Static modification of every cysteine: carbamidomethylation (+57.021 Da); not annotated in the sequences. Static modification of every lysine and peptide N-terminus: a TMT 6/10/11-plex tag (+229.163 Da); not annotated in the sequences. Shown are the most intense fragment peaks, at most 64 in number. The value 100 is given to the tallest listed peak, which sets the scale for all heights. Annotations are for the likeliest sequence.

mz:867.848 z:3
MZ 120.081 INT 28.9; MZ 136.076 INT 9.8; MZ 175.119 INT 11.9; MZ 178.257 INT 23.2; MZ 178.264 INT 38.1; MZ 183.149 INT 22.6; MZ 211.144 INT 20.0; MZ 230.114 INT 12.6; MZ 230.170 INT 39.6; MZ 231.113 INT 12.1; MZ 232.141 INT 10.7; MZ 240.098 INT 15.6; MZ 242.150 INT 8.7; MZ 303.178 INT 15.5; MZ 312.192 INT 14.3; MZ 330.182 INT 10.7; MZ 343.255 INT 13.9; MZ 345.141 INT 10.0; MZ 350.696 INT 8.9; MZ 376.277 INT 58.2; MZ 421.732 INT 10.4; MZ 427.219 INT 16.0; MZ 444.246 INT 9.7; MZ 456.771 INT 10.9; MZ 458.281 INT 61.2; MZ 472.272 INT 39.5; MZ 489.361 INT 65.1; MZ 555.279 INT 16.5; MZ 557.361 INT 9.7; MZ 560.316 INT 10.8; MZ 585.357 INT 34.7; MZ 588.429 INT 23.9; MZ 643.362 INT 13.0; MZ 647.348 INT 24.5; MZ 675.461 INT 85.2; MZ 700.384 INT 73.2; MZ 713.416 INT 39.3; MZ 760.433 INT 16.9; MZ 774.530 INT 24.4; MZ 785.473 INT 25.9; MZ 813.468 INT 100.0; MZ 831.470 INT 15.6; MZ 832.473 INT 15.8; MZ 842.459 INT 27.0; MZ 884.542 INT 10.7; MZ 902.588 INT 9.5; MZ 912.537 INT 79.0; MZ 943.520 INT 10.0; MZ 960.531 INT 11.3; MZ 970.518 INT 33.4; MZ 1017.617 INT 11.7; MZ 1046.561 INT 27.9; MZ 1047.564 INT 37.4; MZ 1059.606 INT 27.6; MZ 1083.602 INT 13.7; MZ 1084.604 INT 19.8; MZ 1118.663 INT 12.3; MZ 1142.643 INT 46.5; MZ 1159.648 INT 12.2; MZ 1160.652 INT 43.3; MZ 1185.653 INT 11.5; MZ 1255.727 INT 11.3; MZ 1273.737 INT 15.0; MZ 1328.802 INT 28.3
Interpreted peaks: [(120.081, "immonium F"), (183.149, "int. LP-CO"), (211.144, "int. LP"), (230.170, "tag ion"), (312.192, "int. TLP"), (343.255, "b1"), (345.141, "int. TDQ"), (376.277, "y1"), (427.219, "int. PLTD"), (458.281, "b2"), (489.361, "y2"), (555.279, "int. PLTDQ"), (588.429, "y3"), (643.362, "b4"), (675.461, "y4"), (700.384, "b5"), (774.530, "y5"), (785.473, "a6"), (813.468, "b6"), (884.542, "a7"), (902.588, "y6"), (912.537, "b7"), (1017.617, "y7"), (1059.606, "b8"), (1118.663, "y8"), (1142.643, "b9-H2O"), (1160.652, "b9"), (1255.727, "b10-H2O"), (1273.737, "b10"), (1328.802, "y10")]
Call: LN[Deamidated]GQGLVFTLPLTDQVSVIK 0.99
Modifications: deamidation on N2 | Formula: C114[13C]8H203N25[15N]2O34 | Theoretical neutral mass: 2600.5195 Da | Backbone bonds with an ion: 17 of 19 | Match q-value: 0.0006 | Species: Cricetulus griseus

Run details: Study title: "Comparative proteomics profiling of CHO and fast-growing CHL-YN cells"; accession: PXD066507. Organism: Cricetulus griseus. The sample: tmt channels: CHO-K1-IgG cells, CHL-YN-IgG cells, lung tissue (triplicates); fraction: 24. The enzyme used for digestion was trypsin. Fragmentation was carried out by HCD, with Orbitrap Fusion Lumos as the instrument.